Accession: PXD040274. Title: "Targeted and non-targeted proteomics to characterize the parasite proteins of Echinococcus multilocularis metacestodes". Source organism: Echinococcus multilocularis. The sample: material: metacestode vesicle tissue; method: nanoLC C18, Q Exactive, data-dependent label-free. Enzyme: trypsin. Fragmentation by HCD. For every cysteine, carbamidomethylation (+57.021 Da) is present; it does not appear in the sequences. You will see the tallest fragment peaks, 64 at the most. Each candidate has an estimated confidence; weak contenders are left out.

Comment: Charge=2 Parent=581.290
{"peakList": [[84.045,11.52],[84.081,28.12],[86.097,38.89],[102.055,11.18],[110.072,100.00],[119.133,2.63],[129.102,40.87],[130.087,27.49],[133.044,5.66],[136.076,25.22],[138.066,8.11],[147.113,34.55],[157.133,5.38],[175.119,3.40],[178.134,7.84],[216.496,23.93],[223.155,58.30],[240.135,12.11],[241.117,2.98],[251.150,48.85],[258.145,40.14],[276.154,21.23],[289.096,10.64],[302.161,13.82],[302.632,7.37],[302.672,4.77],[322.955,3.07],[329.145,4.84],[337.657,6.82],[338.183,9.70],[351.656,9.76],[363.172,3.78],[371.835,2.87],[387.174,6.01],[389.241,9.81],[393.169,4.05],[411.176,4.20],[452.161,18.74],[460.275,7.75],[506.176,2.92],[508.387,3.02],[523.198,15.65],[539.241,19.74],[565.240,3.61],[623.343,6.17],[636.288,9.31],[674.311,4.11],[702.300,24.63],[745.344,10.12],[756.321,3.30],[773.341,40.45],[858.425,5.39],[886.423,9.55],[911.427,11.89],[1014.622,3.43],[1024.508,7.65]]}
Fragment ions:
| m/z | ion |
|---|---|
| 84.045 | imm E-H2O |
| 84.081 | imm K-NH3 |
| 86.097 | imm L/I |
| 102.055 | imm E |
| 110.072 | imm H |
| 129.102 | y1-H2O |
| 130.087 | y1-NH3 |
| 133.044 | imm C(cam) |
| 136.076 | imm Y |
| 147.113 | y1 |
| 223.155 | a2 |
| 251.150 | b2 |
| 258.145 | y2-H2O |
| 276.154 | y2 |
| 289.096 | internal CQ |
| 351.656 | b5^2 |
| 387.174 | b6^2 |
| 389.241 | y3 |
| 393.169 | b3-H2O |
| 411.176 | b3 |
| 452.161 | internal CQY |
| 460.275 | y4 |
| 523.198 | internal CQYA |
| 539.241 | b4 |
| 565.240 | internal LCQY |
| 623.343 | y5 |
| 674.311 | a5 |
| 702.300 | b5 |
| 745.344 | a6 |
| 756.321 | b6-NH3 |
| 773.341 | b6 |
| 858.425 | a7 |
| 886.423 | b7 |
| 911.427 | y7 |
| 1024.508 | y8 |
Putative peptide: HLCQYAIEK [99%]
Modifications: only the fixed ones
Elemental formula: C51H80N14O15S
Matched intensity: 84%
Bond coverage: 8 of 8
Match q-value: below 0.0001
Observed mass: 1160.565 Da
Order taken from the database: none